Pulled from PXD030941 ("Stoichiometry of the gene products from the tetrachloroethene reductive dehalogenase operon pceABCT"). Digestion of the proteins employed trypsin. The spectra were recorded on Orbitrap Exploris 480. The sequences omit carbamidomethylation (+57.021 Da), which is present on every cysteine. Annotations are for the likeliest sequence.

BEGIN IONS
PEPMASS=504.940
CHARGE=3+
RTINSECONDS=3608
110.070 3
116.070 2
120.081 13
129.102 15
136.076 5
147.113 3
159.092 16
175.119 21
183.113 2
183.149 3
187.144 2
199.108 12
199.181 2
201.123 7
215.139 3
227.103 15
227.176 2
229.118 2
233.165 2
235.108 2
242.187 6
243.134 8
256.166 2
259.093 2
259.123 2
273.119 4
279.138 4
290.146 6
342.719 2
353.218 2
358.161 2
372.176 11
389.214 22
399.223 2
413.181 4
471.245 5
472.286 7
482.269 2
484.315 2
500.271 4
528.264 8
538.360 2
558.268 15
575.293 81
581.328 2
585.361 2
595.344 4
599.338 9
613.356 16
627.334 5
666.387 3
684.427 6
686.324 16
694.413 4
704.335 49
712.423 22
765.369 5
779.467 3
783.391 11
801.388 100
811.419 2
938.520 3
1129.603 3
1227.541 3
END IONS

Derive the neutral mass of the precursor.
1511.798 Da [(m/z − 1.00728) × 3].

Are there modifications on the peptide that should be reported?
No modifications to list.

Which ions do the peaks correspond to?
* 159.092 = Imm-W
* 175.119 = y1
* 199.108 = PE-CO internal
* 201.123 = EV-CO internal
* 215.139 = LE-CO internal
* 227.103 = PE internal
* 229.118 = EV internal
* 242.187 = b2
* 243.134 = LE internal
* 259.093 = EE internal
* 273.119 = y2-NH3
* 290.146 = y2
* 358.161 = EEV internal
* 372.176 = LEE internal
* 389.214 = y3
* 413.181 = PEW internal
* 471.245 = LEEV internal
* 484.315 = b4
* 500.271 = KLEE internal
* 558.268 = y4-NH3
* 575.293 = y4
* 585.361 = a5
* 595.344 = b5-H2O
* 613.356 = b5
* 684.427 = a6
* 686.324 = y5-H2O
* 694.413 = b6-H2O
* 704.335 = y5
* 712.423 = b6
* 801.388 = y6
* 938.520 = b8

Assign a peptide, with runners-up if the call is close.
- LKLEEVPEWVDR - 98%